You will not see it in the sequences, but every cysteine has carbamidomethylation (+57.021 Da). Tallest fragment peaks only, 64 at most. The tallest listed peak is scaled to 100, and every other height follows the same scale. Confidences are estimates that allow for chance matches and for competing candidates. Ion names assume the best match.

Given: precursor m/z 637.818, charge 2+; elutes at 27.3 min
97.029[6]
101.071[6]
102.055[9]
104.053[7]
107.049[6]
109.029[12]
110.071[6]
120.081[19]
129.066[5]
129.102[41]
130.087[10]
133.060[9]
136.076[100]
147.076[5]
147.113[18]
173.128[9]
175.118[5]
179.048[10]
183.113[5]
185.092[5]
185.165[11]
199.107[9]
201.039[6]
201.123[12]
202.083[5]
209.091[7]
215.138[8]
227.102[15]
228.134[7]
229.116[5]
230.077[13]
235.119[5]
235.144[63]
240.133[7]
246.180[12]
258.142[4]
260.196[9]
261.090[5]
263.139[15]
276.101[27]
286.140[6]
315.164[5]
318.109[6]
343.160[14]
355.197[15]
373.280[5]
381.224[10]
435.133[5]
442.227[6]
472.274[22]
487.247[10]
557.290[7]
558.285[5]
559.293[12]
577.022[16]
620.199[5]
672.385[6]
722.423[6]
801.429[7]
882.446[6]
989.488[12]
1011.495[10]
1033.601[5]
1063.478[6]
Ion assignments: 246.180 -> y2 +KV, 472.274 -> y4 +PE, 672.385 -> y6 +IS, 801.429 -> y7 +E, 989.488 -> y9 +GM, 286.140 -> b3 +GDL, 343.160 -> b4 +G, 258.142 -> a3, 315.164 -> a4, 102.055 -> imm E, 104.053 -> imm M
Best match: GDLGMEISPEKV
Confidence in the match: 0.90
Protein's organism: Plasmodium falciparum
Residues the ladder does not order: G1-L3, I7-S8, P9-E10, K11-V12

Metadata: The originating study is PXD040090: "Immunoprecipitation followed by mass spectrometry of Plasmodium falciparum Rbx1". Sample: Plasmodium falciparum 3D7. The sample: treatment: Myc-Trap immunoprecipitation; extract: anti-Myc immunoprecipitate eluate. Enzyme used for proteolysis: trypsin. Instrument used: Q Exactive HF. Fragmentation used: HCD.